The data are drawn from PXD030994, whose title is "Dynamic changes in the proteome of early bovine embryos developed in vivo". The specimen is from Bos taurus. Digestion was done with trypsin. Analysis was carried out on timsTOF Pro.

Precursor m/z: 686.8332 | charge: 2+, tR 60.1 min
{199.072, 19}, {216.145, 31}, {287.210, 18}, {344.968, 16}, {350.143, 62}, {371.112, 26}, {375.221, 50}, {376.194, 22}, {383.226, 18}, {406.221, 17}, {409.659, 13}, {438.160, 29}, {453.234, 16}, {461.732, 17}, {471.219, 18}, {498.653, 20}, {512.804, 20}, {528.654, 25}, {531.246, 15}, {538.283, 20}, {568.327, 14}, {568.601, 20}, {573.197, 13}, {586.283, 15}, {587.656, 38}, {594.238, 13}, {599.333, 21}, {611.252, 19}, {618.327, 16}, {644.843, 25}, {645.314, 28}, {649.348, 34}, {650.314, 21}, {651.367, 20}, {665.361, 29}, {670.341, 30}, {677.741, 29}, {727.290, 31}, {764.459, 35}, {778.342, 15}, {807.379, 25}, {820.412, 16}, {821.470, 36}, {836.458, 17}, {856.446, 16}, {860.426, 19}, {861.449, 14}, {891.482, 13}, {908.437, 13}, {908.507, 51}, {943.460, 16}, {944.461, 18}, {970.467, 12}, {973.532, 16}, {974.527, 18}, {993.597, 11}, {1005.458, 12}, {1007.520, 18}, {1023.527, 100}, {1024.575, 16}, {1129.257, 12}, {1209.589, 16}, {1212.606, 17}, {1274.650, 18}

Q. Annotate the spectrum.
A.
- 375.221: y3 +DLK
- 538.283: y4 +Y
- 651.367: y5 +I
- 764.459: y6 +L
- 821.470: y7 +G
- 908.507: y8 +S
- 1023.527: y9 +D
- 1209.589: y11 +GE
- 891.482: y8-NH3

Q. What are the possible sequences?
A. YGEDSGLIYDLK
Est. probability: 0.99

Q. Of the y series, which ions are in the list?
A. y3, y4, y5, y6, y7, y8, y9 and y11.